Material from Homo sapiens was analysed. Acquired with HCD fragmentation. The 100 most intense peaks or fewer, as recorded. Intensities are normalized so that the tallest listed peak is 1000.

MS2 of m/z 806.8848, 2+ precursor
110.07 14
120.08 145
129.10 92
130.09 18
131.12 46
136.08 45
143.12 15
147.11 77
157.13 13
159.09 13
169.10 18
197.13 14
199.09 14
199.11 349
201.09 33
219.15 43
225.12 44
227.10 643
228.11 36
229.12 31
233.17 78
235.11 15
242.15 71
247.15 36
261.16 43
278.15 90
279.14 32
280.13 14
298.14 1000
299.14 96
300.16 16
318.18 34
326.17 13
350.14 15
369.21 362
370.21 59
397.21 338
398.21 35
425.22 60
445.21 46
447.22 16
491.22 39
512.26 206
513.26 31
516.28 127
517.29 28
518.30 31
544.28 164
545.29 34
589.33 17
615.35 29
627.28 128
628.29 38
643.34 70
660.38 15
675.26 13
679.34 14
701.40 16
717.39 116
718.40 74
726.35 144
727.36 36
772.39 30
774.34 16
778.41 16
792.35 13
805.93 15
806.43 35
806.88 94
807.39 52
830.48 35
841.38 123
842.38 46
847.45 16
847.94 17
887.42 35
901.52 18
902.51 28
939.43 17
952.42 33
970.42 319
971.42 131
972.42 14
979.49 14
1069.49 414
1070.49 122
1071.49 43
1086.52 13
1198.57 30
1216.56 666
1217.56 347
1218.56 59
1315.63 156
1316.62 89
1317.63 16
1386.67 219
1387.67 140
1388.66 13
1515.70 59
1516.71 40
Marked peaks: 120.08 -> F immonium; 129.10 -> y1-H2O; 130.09 -> y1-NH3; 147.11 -> y1; 199.11 -> a2; 201.09 -> internal EA; 219.15 -> internal VF-CO; 227.10 -> b2; 228.11 -> b2 iso1; 229.12 -> internal VE; 235.11 -> internal SF; 247.15 -> internal VF; 278.15 -> y2; 280.13 -> b3-H2O; 298.14 -> b3; 299.14 -> b3 iso1; 300.16 -> internal EAV; 318.18 -> internal AVF; 350.14 -> internal DSF; 369.21 -> a4; 370.21 -> a4 iso1; 397.21 -> b4; 398.21 -> b4 iso1; 425.22 -> y3; 447.22 -> internal EAVF; 491.22 -> internal FVED; 512.26 -> y4; 513.26 -> y4 iso1; 516.28 -> a5; 517.29 -> a5 iso1; 544.28 -> b5; 545.29 -> b5 iso1; 615.35 -> a6; 627.28 -> y5; 628.29 -> y5 iso1; 643.34 -> b6; 726.35 -> y6; 727.36 -> y6 iso1; 772.39 -> b7; 806.88 -> p++; 841.38 -> y7; 842.38 -> y7 iso1; 887.42 -> b8; 952.42 -> y8-H2O; 970.42 -> y8; 971.42 -> y8 iso1; 972.42 -> y8 iso2; 1069.49 -> y9; 1070.49 -> y9 iso1; 1071.49 -> y9 iso2; 1216.56 -> y10; 1217.56 -> y10 iso1; 1218.56 -> y10 iso2; 1315.63 -> y11; 1316.62 -> y11 iso1; 1317.63 -> y11 iso2; 1386.67 -> y12; 1387.67 -> y12 iso1; 1388.66 -> y12 iso2; 1515.70 -> y13; 1516.71 -> y13 iso1
Possible identities:
1) PEAVFVEDVDSFMK (confidence 0.99)
Modifications: none
Calculated mass: 1611.7491 Da
Error: +3.7 ppm
Intensity explained: 87%
Bonds covered: 13 of 13
Species: Homo sapiens
Residues the ladder does not order: none